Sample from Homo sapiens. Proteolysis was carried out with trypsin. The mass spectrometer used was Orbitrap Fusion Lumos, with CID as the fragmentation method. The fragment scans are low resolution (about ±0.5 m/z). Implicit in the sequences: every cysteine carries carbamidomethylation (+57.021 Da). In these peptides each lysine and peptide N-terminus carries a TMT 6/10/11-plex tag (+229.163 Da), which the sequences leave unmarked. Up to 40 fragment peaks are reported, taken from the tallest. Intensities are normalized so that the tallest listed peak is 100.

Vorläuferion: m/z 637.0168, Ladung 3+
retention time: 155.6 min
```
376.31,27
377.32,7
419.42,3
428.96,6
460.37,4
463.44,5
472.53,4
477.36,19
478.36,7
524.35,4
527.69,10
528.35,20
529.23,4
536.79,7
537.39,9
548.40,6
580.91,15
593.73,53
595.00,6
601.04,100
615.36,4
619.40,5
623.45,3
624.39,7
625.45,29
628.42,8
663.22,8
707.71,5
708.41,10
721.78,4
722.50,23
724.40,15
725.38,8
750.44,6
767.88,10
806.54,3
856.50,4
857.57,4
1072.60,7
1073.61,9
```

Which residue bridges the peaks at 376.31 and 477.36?
The step is 101.05; threonine (T) has residue mass 101.05 and matches it.

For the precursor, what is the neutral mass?
1908.029 Da; that is (m/z − 1.00728) times 3.

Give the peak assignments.
y1: 376.31
y2: 477.36
y4: 724.40
y5++: 419.42
b6: 856.50
b6++: 428.96
b7++: 472.53
b8: 1072.60
b8++: 536.79
b9++: 593.73
b12++: 767.88
y2-NH3: 460.37
y3-H2O: 619.40
b7-H2O++: 463.44
y7++ or b8-H2O++: 527.69
y1 M+1: 377.32
y2 M+1: 478.36
y4 M+1: 725.38

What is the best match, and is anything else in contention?
1. LLAEAESELSCTK: 0.99

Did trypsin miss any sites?
Count: 0.

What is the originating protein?
Centriolin (CNTRL, Q7Z7A1), residues 1441 to 1453.

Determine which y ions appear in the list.
y1, y2, y4 and y5.